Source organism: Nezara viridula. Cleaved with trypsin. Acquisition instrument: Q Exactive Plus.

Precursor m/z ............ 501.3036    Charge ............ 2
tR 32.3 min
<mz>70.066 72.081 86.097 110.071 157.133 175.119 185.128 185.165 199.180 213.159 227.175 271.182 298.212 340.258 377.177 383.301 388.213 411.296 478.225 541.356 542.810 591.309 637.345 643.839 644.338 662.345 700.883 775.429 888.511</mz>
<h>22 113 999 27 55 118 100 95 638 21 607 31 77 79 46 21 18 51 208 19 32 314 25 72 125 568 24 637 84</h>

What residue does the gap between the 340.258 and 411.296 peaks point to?
Gap: 71.038 | Match: alanine (A) | Residue mass: 71.037

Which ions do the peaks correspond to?
175.119: y_1 | 377.177: y_3 | 478.225: y_4 | 591.309: y_5 | 662.345: y_6 | 775.429: y_7 | 888.511: y_8 | 227.175: b_2 | 340.258: b_3 | 411.296: b_4 | 644.338: y_6-H2O | 199.180: a_2 | 383.301: a_4 | 157.133: int IA-CO | 185.128: int IA | 298.212: int LIA | 86.097: imm(L/I)

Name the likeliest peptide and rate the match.
ILIALTSDR, probability 99%

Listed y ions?
y1, y3, y4, y5, y6, y7 and y8.

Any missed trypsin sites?
Zero.